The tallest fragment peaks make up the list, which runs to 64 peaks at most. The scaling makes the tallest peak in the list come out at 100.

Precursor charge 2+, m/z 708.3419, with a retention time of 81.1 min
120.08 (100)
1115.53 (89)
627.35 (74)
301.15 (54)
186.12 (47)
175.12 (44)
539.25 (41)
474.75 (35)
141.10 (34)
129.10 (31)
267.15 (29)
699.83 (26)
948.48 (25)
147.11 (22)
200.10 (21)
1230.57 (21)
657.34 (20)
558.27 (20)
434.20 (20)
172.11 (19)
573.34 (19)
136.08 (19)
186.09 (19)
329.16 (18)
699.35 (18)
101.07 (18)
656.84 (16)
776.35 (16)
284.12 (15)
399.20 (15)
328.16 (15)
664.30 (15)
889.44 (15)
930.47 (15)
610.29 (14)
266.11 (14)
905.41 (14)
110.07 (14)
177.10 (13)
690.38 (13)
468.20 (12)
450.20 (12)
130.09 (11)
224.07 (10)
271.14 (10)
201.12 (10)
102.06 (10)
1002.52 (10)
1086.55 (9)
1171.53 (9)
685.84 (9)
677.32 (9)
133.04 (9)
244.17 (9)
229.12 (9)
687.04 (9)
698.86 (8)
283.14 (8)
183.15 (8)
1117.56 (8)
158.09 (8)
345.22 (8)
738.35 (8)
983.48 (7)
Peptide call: K[Carbamidomethyl]DPLEQVDSGDR
Posterior probability: 0.60
Alternative assignments: [Carbamidomethyl]-KDPLEQVDSGDR - 0.30
The peaks do not settle the modification site.
Observed mass: 1414.669 Da
Peak identities (first sequence): 1115.53 y10 | 301.15 b2 | 175.12 y1 | 699.83 precursor-NH3²⁺ | 1230.57 y11 | 558.27 y10²⁺ | 434.20 y4 | 329.16 y3-H2O | 101.07 Q immonium | 776.35 y7 | 284.12 b2-NH3 | 905.41 y8 | 102.06 E immonium | 283.14 b2-H2O | 158.09 y1-NH3

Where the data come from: The sample: organism: Synechococcus; treatment: cyanophage infection. The proteins had been digested by trypsin. Acquired on Q Exactive with HCD.